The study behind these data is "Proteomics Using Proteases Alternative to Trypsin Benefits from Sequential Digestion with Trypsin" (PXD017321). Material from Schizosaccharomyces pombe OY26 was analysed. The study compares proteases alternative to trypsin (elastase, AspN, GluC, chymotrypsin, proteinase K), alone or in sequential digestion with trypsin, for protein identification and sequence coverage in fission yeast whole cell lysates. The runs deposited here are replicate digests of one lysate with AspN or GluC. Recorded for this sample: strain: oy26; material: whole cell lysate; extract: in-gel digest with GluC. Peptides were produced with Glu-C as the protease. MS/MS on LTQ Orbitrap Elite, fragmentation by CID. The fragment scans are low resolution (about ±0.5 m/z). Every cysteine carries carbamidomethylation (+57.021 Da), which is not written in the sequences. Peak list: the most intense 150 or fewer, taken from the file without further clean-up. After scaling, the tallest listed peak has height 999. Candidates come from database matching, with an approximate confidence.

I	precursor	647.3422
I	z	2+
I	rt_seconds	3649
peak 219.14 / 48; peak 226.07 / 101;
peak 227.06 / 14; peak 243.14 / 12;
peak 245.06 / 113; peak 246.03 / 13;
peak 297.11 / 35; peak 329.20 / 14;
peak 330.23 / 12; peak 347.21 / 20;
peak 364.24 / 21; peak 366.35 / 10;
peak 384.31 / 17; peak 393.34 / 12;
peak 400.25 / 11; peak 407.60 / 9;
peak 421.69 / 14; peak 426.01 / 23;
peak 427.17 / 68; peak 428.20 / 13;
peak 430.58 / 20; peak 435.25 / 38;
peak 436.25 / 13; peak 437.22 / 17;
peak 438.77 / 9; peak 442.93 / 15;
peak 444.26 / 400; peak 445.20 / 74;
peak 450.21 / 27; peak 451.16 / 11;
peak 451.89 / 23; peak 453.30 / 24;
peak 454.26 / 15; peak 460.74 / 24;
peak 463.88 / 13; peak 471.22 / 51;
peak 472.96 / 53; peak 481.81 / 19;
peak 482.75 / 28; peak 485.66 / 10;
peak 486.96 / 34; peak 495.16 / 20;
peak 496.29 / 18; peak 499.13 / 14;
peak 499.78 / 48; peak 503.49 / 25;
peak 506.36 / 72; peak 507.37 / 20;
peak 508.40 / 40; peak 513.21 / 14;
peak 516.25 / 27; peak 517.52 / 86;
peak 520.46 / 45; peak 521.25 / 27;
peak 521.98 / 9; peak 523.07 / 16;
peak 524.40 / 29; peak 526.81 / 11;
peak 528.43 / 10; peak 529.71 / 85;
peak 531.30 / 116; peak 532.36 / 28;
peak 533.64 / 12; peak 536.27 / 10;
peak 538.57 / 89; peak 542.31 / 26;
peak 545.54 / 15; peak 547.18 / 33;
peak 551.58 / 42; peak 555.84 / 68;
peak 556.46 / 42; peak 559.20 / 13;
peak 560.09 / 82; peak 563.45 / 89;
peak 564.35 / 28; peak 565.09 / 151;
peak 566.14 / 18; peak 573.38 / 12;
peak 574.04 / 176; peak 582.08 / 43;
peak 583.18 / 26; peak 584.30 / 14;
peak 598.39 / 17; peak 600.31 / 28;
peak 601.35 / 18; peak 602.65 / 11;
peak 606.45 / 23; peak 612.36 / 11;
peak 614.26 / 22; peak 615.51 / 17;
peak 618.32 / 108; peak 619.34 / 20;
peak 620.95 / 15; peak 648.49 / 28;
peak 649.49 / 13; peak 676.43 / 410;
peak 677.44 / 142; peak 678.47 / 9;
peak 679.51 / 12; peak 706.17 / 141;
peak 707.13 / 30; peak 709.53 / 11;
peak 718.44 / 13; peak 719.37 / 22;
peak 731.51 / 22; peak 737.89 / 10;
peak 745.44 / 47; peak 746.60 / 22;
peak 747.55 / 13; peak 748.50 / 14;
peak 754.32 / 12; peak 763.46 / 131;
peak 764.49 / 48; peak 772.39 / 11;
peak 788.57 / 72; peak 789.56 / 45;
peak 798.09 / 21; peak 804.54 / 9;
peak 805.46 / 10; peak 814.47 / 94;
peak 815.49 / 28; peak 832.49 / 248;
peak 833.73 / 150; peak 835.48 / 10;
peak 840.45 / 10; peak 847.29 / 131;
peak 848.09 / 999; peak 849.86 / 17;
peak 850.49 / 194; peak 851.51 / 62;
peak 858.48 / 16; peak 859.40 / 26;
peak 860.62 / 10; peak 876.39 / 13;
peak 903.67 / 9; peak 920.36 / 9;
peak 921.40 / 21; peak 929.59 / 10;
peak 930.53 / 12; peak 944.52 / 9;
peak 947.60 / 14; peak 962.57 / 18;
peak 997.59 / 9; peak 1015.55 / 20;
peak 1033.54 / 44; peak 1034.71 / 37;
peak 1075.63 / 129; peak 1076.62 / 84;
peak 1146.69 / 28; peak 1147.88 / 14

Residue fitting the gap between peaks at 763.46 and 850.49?
The difference is 87.03, which corresponds to serine (S), residue mass 87.03.

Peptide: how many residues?
It contains 13 residues.

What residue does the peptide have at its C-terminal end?
Glutamate [E].

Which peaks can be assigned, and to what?
m/z 219.14: y(2)
m/z 364.24: b(3)
m/z 427.17: y(4)-NH3
m/z 428.20: y(4)-NH3 M+1
m/z 435.25: b(4)
m/z 436.25: b(4) M+1
m/z 444.26: y(4)
m/z 445.20: y(4) M+1
m/z 506.36: b(5)
m/z 507.37: b(5) M+1
m/z 531.30: y(5)
m/z 532.36: y(5) M+1
m/z 538.57: b(11)²⁺
m/z 563.45: b(6)
m/z 564.35: b(6) M+1
m/z 574.04: b(12)²⁺
m/z 600.31: y(6)-H2O
m/z 618.32: y(6)
m/z 619.34: y(6) M+1
m/z 676.43: b(7)
m/z 677.44: b(7) M+1
m/z 745.44: b(8)-H2O
m/z 746.60: b(8)-H2O M+1
m/z 763.46: b(8)
m/z 764.49: b(8) M+1
m/z 832.49: b(9)-H2O
m/z 850.49: b(9)
m/z 851.51: b(9) M+1
m/z 859.40: y(9)
m/z 1075.63: b(11)
m/z 1076.62: b(11) M+1
m/z 1146.69: b(12)
m/z 1147.88: b(12) M+1

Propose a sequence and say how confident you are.
ILHAAGISSPQAE (almost certain, 99%)

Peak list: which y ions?
y2, y4, y5, y6 and y9.